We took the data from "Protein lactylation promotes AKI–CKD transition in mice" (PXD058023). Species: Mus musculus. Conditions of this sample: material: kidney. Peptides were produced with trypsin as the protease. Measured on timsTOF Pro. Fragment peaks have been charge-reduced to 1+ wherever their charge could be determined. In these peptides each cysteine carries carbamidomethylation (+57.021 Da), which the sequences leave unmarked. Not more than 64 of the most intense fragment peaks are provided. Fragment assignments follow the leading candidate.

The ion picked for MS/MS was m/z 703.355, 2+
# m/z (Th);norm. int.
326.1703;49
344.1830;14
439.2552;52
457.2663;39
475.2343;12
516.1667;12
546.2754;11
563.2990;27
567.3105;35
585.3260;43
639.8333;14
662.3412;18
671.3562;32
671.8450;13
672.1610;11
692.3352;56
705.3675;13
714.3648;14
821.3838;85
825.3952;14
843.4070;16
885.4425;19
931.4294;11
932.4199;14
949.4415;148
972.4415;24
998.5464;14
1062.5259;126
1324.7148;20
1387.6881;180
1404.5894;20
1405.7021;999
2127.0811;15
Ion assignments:
- b2-H2O, 326.1703
- b2, 344.1830
- b3-H2O, 439.2552
- b3, 457.2663
- y4-NH3, 546.2754
- y4, 563.2990
- b4-H2O, 567.3105
- b4, 585.3260
- precursor-CH4SO^2, 671.3562
- y5, 692.3352
- b5, 714.3648
- y6, 821.3838
- b6-H2O, 825.3952
- b6, 843.4070
- y7-CH4SO, 885.4425
- y7-H2O, 931.4294
- y7-NH3, 932.4199
- y7, 949.4415
- b7-H2O, 972.4415
- y8, 1062.5259
- precursor, 1405.7021
Interpretation: EK(+86.04)LQEEM(+15.99)LQR (90%)
Modified residues: hydroxyisobutyrylation on K2 and oxidation on M7
Monoisotopic mass: 1404.6919 Da
Matched intensity: 84%
Bonds covered: 5 of 9
Taxon: Mus musculus
Measured neutral mass: 1404.695 Da
Stretches of unproven order: E1-K2, M7-R10